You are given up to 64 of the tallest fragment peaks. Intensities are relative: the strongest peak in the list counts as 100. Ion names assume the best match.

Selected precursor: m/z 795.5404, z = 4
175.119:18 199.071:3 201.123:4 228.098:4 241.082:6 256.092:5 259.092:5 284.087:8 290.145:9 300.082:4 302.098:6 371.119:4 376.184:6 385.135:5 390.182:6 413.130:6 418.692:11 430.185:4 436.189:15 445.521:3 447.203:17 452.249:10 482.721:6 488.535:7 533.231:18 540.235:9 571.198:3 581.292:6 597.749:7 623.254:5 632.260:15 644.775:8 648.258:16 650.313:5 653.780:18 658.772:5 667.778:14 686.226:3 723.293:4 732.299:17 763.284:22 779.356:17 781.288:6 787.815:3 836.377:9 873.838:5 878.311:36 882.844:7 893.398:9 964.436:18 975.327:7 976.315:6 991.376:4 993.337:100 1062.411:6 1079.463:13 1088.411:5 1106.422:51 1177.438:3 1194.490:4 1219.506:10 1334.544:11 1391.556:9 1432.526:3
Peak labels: 175.119 (y1) | 290.145 (y2) | 533.231 (y4) | 648.258 (y5) | 763.284 (y6) | 878.311 (y7) | 993.337 (y8) | 1106.422 (y9) | 1219.506 (y10) | 1334.544 (y11) | 1391.556 (y12) | 452.249 (b1) | 581.292 (b2) | 991.376 (b6) | 1062.411 (b7) | 1177.438 (b8) | 975.327 (y8-18) | 976.315 (y8-17) | 1088.411 (y9-18) | 650.313 (b3-98) | 779.356 (b4-98) | 836.377 (b5-98) | 893.398 (b6-98) | 964.436 (b7-98) | 1079.463 (b8-98) | 1194.490 (b9-98) | 1432.526 (b11-98) | 241.082 (EE-18 internal) | 259.092 (EE internal) | 302.098 (ADD internal)
Peptide call: [+304.2071]-M[+15.9949]ES[+79.9663]EGGADDS[+79.9663]AEEGDLLDDDDNEDR
Posterior probability: 0.99
Mods: a TMTpro tag on the N-terminus, oxidation on M1, phosphorylation on S3 and phosphorylation on S10; Chemical formula: C110[13C]7H182N30[15N]2O65P2S; Share of listed intensity explained: 64%; Bonds covered: 16 of 24; Taxon: Homo sapiens; Stretches of unproven order: S3-G6, D9-E13, N22-E23

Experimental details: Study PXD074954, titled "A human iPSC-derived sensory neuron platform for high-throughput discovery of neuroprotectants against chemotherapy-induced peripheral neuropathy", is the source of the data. Sample source (organism): Homo sapiens. Recorded for this sample: run type: fraction series; extract: Fe-NTA phosphopeptide enrichment; fraction: 13. The proteins underwent trypsin digestion. Mass spectrometer Orbitrap Ascend, fragmentation HCD.